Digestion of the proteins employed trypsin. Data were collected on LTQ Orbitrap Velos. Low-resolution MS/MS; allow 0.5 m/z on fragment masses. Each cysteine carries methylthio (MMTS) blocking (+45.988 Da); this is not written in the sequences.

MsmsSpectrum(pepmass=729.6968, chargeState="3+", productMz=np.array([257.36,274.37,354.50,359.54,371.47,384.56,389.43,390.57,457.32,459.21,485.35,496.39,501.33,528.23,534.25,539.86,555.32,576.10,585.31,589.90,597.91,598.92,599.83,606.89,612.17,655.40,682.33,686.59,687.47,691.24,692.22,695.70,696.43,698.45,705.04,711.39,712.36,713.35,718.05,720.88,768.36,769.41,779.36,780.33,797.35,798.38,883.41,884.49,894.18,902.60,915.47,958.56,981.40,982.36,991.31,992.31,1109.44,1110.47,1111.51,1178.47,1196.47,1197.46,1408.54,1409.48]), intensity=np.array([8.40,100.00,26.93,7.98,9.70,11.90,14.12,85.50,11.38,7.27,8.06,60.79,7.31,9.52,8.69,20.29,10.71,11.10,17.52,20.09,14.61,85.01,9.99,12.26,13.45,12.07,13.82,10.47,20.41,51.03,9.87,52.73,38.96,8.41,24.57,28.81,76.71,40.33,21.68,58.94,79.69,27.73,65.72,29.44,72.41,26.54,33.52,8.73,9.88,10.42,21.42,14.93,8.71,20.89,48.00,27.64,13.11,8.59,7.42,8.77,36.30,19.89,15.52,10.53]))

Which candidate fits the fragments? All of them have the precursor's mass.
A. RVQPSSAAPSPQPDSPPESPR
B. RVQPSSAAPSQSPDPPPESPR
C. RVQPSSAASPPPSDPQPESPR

Candidate B.

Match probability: 99%
What each peak is:
496.39  y9++
539.86  y10++
555.32  b11++
585.31  y5+
589.90  b12-H2O++
598.92  b12++
655.40  b6+
682.33  y6+
695.70  y13++
705.04  b14++
779.36  y7+
797.35  b8+
798.38  b8+ iso1
894.18  y8+ or b9+
902.60  y18++
958.56  b19++
981.40  b10+
991.31  y9+
992.31  y9+ iso1
1109.44  b11+
1110.47  b11+ iso1
1178.47  b12-H2O+
1196.47  b12+
1197.46  b12+ iso1
1408.54  b14+
1409.48  b14+ iso1